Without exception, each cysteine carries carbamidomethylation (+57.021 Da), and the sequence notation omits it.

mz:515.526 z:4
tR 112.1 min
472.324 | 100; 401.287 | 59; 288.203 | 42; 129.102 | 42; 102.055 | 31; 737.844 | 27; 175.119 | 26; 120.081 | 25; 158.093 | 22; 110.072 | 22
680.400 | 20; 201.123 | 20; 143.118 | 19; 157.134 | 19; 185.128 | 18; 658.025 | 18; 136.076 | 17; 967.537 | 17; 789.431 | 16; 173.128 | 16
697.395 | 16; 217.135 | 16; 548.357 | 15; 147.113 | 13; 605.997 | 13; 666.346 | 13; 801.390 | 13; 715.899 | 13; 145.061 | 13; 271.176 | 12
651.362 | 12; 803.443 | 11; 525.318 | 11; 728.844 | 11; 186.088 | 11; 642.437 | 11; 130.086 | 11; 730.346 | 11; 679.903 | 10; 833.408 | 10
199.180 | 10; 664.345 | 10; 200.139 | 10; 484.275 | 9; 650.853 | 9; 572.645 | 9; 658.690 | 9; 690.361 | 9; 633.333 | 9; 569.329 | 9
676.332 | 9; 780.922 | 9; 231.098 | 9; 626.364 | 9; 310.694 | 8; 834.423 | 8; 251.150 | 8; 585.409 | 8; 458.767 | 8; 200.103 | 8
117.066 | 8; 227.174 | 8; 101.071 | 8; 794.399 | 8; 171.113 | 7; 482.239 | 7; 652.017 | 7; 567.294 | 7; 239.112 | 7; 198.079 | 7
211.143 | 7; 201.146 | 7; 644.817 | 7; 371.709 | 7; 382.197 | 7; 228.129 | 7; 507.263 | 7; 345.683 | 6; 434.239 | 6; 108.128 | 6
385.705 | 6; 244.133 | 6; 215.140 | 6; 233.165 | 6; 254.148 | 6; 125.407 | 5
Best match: SGVTHFTAKTEEEGLALIR (confidence 50%) or SGVTHFTAKTEEEGLALLR (confidence 50%)
Mass alone cannot separate the I and L versions.
Precursor neutral mass: 2058.075 Da
Peak identities (first sequence): {"472.32": "y4", "401.29": "y3", "288.20": "y2", "102.06": "imm(E)", "737.84": "b14^2", "175.12": "y1", "120.08": "imm(F)", "158.09": "y1-NH3", "110.07": "imm(H)", "201.12": "internal-VT", "143.12": "internal-GL-CO", "157.13": "internal-LA-CO", "185.13": "internal-LA", "658.03": "y18^3", "789.43": "y14^2", "173.13": "internal-VT-CO", "606.00": "y16^3", "801.39": "b8", "715.90": "y13^2", "145.06": "b2", "271.18": "y2-NH3", "728.84": "b14-H2O^2", "642.44": "y6", "730.35": "b7", "199.18": "internal-LI-CO", "200.14": "internal-AK", "780.92": "y14-NH3^2", "231.10": "internal-TE", "585.41": "y5", "117.07": "a2", "227.17": "internal-LI", "794.40": "b15^2", "171.11": "internal-GL", "482.24": "b5", "239.11": "internal-TH", "201.15": "y3^2", "644.82": "b12^2", "507.26": "b10-NH3^2", "244.13": "b3"}

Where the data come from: Digestion enzyme: trypsin. Spectra from Orbitrap Exploris 480, fragmentation method HCD.